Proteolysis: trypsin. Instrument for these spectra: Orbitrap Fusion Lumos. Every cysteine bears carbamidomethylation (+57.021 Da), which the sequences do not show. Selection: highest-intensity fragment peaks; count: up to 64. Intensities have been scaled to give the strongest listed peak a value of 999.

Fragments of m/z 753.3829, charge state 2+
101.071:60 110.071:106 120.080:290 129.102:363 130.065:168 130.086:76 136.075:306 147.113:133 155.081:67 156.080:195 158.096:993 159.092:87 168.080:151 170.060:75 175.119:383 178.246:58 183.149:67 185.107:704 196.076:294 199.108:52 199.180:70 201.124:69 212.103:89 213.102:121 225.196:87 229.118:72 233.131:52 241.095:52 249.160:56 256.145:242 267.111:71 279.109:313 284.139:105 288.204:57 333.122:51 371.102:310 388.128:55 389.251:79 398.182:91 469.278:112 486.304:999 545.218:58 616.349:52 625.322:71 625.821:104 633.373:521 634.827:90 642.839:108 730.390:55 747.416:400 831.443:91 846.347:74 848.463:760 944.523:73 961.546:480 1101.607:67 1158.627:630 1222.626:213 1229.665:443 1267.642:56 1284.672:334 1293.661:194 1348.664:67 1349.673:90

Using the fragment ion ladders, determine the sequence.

A neutral mass of 1504.751 Da follows from the precursor at m/z 753.3829 with charge 2+.

y ions: C-terminus first, starting mass water plus a proton (19.018):
y1 175.119: +156.101 = R
y2 288.204: +113.085 = L/I
y3 389.251: +101.047 = T
y4 486.304: +97.053 = P
y5 633.373: +147.069 = F
y6 747.416: +114.043 = N
y7 848.463: +101.047 = T
y8 961.546: +113.083 = L/I
y? 1222.626: +261.080 = tentatively C(+57.02) + T, or M(+15.99) + N, order unknown
y? 1293.661: +71.035 = A
The whole peptide (MH+) lies 212.10 above the last y ion, matching tentatively D + P, order unknown

b series, reading in from the N-terminus, initial value a proton (1.007):
b? 213.102: +212.095 = tentatively D + P, order unknown
b? 284.139: +71.037 = A
b? 398.182: +114.043 = possibly N, or G + G
b? 545.218: +147.036 = M(+15.99)

The steps fix [212.095 Da]A[114.043 Da]M[Oxidation]LTNFPTLR, where a mass stands for residues that they leave open. Any L could be I.

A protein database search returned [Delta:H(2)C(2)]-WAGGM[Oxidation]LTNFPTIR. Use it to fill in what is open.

- [Delta:H(2)C(2)]-W: calculated 212.095, observed 212.095
- GG: calculated 114.043, observed 114.043
Peptide mass: 1504.750 Da (calculated).

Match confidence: 0.85
Assignments: [(175.119, "y1"), (288.204, "y2"), (389.251, "y3"), (486.304, "y4"), (633.373, "y5"), (747.416, "y6"), (848.463, "y7"), (961.546, "y8"), (1222.626, "y11"), (1293.661, "y12"), (213.102, "b1"), (284.139, "b2"), (398.182, "b4"), (545.218, "b5"), (469.278, "y4-NH3"), (616.349, "y5-NH3"), (730.390, "y6-NH3"), (831.443, "y7-NH3"), (944.523, "y8-NH3"), (1101.607, "y10-CH4SO"), (1158.627, "y11-CH4SO"), (1229.665, "y12-CH4SO"), (1267.642, "b12-CH4SO"), (185.107, "a1"), (256.145, "a2"), (199.108, "int PT"), (333.122, "int AGGM[Oxidation]"), (120.080, "immonium F"), (159.092, "immonium W")]